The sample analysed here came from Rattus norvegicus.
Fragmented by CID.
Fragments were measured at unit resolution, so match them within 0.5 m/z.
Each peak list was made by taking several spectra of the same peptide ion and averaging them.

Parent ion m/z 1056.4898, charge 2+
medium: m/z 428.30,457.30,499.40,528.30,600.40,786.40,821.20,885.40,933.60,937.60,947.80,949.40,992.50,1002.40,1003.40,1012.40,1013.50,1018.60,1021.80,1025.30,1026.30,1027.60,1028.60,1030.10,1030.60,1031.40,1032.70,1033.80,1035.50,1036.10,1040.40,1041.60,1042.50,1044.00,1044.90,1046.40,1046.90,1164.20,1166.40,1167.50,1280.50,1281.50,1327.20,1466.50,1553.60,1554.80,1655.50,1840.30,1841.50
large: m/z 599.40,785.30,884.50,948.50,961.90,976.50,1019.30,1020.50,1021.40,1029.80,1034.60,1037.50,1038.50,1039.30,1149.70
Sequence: WIDGSSWNFAYWAAGQPR (prob. 99%)
Mods: none; Molecular formula: C100H130N26O26; Calculated monoisotopic mass: 2110.9650 Da; Cleavages seen: 11 of 17; Organism: Rattus norvegicus; Order not fixed by the main ion series: W1-G4, G15-R18
Peak labels: 457.30 y4+; 528.30 y5+; 599.40 y6+; 600.40 y6+ iso1; 785.30 y7+; 786.40 y7+ iso1; 821.20 y14++; 948.50 y8+; 949.40 y8+ iso1; 1002.40 y9-NH3+; 1019.30 y9+; 1166.40 y10+; 1167.50 y10+ iso1; 1280.50 y11+; 1281.50 y11+ iso1; 1466.50 y12+; 1553.60 y13+; 1655.50 b14+